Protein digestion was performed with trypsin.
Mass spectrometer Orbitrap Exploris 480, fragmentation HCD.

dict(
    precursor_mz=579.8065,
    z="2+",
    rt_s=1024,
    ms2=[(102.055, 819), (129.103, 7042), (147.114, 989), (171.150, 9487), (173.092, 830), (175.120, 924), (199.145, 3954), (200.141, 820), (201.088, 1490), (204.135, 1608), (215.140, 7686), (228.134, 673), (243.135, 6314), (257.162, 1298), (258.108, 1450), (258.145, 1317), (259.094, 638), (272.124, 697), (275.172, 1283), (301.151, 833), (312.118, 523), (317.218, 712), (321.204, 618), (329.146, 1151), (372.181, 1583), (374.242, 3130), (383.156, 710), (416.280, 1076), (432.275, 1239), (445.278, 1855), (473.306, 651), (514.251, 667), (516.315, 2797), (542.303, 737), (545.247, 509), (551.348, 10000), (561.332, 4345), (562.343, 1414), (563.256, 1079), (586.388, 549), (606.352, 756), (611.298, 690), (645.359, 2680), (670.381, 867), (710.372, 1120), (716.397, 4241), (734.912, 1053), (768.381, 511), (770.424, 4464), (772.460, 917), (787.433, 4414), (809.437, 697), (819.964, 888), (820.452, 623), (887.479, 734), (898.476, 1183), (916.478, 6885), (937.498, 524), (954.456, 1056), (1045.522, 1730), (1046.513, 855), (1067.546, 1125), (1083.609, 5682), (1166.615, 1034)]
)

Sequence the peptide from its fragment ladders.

The precursor's neutral mass is 1157.598 Da, given m/z 579.8065 and charge 2+.

From the C-terminus, the y series, with water plus one proton (19.018) as its origin:
y1 147.114: +128.096 = K
y2 204.135: +57.021 = G
y3 317.218: +113.083 = L/I
y4 374.242: +57.024 = G
y5 445.278: +71.036 = A
y6 516.315: +71.037 = A
y7 645.359: +129.044 = E
y8 716.397: +71.038 = A
y9 787.433: +71.036 = A
y10 916.478: +129.045 = E
y11 1045.522: +129.044 = E
Remaining mass between the last y ion and MH+: 113.08 = L/I

Starting from a proton (1.007), the b series reads from the N-terminus:
b2 243.135: +242.128 = a mass that would fit E + L/I, or K + N
b3 372.181: +129.046 = E
b5 514.251: +142.070 = perhaps A + A

The matched peptide is LEEAAEAAGLGK, calculated mass 1157.593 Da. Telling L from I takes more than these masses.

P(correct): 0.99
Fragment ions: {"immonium E": 102.055, "y1-H2O": 129.103, "y1": 147.114, "y2": 204.135, "a2": 215.140, "internal GLG": 228.134, "b2": 243.135, "internal EAA": 272.124, "y3": 317.218, "internal EAAG": 329.146, "b3": 372.181, "y4": 374.242, "y5": 445.278, "b5": 514.251, "y6": 516.315, "y7": 645.359, "y8": 716.397, "y9": 787.433, "y10-H2O": 898.476, "y10": 916.478, "y11": 1045.522}